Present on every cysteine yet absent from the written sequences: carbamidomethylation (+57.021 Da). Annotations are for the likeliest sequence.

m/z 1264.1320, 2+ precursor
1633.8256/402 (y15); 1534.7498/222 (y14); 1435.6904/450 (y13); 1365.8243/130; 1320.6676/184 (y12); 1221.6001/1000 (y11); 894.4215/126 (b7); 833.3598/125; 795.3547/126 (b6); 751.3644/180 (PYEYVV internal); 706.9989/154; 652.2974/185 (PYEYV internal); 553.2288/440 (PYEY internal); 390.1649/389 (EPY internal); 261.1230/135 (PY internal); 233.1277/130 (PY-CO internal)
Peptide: LEPYEYVVVDVPEEYSGAVIEK
Confidence: 90%
Other candidates: -
PTMs: none
Precursor mass error: +3.0 ppm
Matched intensity: 91%
Backbone bonds with an ion: 6 of 21
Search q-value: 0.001
Protein: Large ribosomal subunit assembly factor BipA (typA, B9L646)
Residues: 395-416
Precursor neutral mass: 2526.249 Da
Order not shown by the fragments: L1-Y6, P12-K22

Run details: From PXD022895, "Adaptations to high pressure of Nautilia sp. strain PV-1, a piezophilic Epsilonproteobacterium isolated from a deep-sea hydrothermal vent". The sample comes from Nautilia sp. PV-1. Sample details: strain: PV-1; material: cells; genome: NZ_CP026530. Digestion was done with trypsin. Measurements were performed with Q Exactive HF as the instrument.